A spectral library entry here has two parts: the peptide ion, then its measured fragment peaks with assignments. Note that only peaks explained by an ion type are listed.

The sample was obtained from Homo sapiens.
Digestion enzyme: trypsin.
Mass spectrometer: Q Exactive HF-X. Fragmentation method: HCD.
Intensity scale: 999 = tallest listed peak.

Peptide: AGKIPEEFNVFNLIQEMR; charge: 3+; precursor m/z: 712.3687
175.119:553 "y1"
186.123:242 "internal-GK"
227.102:193 "internal-PE"
228.134:191 "internal-NL"
240.132:163 "b3-NH3"
242.148:137 "internal-IQ"
257.160:473 "b3"
262.117:365 "internal-FN"
306.157:386 "y2"
356.141:177 "internal-PEE"
370.243:609 "b4"
435.200:229 "y3"
563.262:732 "y4"
617.254:226 "internal-PEEFN"
676.344:858 "y5"
716.325:261 "internal-PEEFNV"
725.378:187 "b7"
789.418:556 "y6"
872.440:152 "b8"
903.469:999 "y7"
986.484:391 "b9"
1033.519:146 "y8-NH3"
1050.540:819 "y8"
1085.549:227 "b10"
Estimated confidence: 0.99

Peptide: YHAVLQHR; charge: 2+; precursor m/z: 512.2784
72.082:171 "imm V"
84.045:94 "imm Q-NH3"
86.097:382 "imm L/I"
110.072:827 "imm H"
112.087:125 "imm R-NH3"
136.076:462 "imm Y"
158.092:127 "y1-NH3"
175.119:699 "y1"
209.103:129 "internal-HA"
273.134:290 "a2"
301.129:999 "b2"
312.176:100 "y2"
372.164:262 "b3"
430.746:601 "y7^2"
440.235:75 "y3"
503.767:173 "precursor-NH3^2"
553.315:184 "y4"
652.391:336 "y5"
723.427:998 "y6"
Estimated confidence: 0.99

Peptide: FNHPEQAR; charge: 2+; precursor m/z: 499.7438
70.066:126 "imm P"
84.045:40 "imm E-H2O"
101.071:39 "imm Q"
102.055:24 "imm E"
110.072:978 "imm H"
112.087:80 "imm R-NH3"
120.081:212 "imm F"
129.113:30 "imm R"
158.092:37 "y1-NH3"
175.119:193 "y1"
235.118:29 "internal-HP"
245.091:48 "b2-NH3"
246.155:27 "y2"
252.108:55 "internal-NH"
262.117:41 "b2"
360.180:87 "y6-H2O^2"
369.187:344 "y6^2"
371.187:28 "a3"
374.212:58 "y3"
381.166:126 "b3-H2O"
382.151:99 "b3-NH3"
399.177:208 "b3"
417.697:34 "y7-NH3^2"
426.210:86 "y7^2"
491.227:187 "precursor-NH3^2"
503.254:38 "y4"
583.282:37 "y5-NH3"
600.310:999 "y5"
737.371:131 "y6"
851.411:27 "y7"
Estimated confidence: 0.99

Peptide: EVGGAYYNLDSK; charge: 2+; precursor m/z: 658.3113
102.055:272 "a1"
129.102:798 "y1-H2O"
130.086:103 "y1-NH3"
136.076:331 "imm Y"
147.113:250 "y1"
201.123:999 "a2"
211.107:262 "b2-H2O"
229.118:181 "b2"
234.145:358 "y2"
268.130:137 "b3-H2O"
325.150:298 "b4-H2O"
349.168:113 "y3"
396.189:160 "b5-H2O"
576.303:177 "y5"
739.362:272 "y6"
902.425:287 "y7"
1087.503:293 "y10"
Estimated confidence: 0.99